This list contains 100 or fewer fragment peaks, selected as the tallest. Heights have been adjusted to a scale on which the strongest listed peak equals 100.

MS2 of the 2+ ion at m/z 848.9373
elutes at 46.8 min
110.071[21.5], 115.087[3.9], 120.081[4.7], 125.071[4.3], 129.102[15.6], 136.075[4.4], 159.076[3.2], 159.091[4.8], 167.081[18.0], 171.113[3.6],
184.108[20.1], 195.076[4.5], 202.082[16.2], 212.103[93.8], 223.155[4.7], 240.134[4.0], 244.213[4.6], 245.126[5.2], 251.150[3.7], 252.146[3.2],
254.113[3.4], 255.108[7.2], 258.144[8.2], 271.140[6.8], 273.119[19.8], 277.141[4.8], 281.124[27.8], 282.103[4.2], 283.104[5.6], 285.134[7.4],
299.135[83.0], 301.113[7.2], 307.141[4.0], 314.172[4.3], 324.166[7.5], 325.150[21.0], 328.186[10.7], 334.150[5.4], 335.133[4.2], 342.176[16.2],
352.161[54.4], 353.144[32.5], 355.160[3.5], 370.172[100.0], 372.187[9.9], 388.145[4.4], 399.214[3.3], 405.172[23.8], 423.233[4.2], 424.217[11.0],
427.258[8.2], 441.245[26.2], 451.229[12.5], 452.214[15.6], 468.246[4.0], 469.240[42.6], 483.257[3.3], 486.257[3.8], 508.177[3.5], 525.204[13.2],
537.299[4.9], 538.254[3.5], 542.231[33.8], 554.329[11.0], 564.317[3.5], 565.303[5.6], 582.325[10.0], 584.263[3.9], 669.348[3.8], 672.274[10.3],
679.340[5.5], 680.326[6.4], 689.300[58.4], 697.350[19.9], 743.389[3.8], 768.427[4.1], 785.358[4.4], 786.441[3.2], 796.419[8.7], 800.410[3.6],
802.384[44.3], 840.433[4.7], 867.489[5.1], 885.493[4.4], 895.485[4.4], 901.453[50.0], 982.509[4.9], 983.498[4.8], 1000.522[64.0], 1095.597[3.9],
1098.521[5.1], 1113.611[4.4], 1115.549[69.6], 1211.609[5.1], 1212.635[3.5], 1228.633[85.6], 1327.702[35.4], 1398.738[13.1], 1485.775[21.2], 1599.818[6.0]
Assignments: 405.172 = y3, 542.231 = y4, 689.300 = y5, 802.384 = y6, 901.453 = y7, 451.229 = y7(2+), 1000.522 = y8, 1115.549 = y9, 1228.633 = y10, 1327.702 = y11, 1398.738 = y12, 1485.775 = y13, 743.389 = y13(2+), 1599.818 = y14, 800.410 = y14(2+), 212.103 = b2, 299.135 = b3, 370.172 = b4, 469.240 = b5, 582.325 = b6, 697.350 = b7, 796.419 = b8, 895.485 = b9, 388.145 = y3-17, 525.204 = y4-17, 672.274 = y5-17, 785.358 = y6-17, 982.509 = y8-18, 983.498 = y8-17, 1098.521 = y9-17, 1211.609 = y10-17, 195.076 = b2-17, 281.124 = b3-18, 352.161 = b4-18, 353.144 = b4-17, 452.214 = b5-17, 564.317 = b6-18, 565.303 = b6-17, 679.340 = b7-18, 680.326 = b7-17, 184.108 = a2, 271.140 = a3, 342.176 = a4, 441.245 = a5, 554.329 = a6, 768.427 = a8, 867.489 = a9, 159.076 = int. SA, 171.113 = int. AV, 202.082 = int. NS, 240.134 = int. SAV-18, 255.108 = int. NSA-18, 258.144 = int. SAV, 273.119 = int. NSA, 285.134 = int. FH, 314.172 = int. DVV, 328.186 = int. VLD, 372.187 = int. NSAV, 427.258 = int. VLDV, 110.071 = imm. H, 120.081 = imm. F
Likeliest peptide: PNSAVLDVVIFHRDD
Confidence: 0.99
Mods: none
Chemical formula: C75H117N21O24
Monoisotopic mass: 1695.8580 Da
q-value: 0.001
Protein's organism: Diaphorina citri
Neutral mass: 1695.860 Da

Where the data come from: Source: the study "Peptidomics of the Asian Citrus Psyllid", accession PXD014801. The sample comes from Diaphorina citri. There was no protease digestion in this experiment. Spectra were acquired on Orbitrap Fusion Lumos.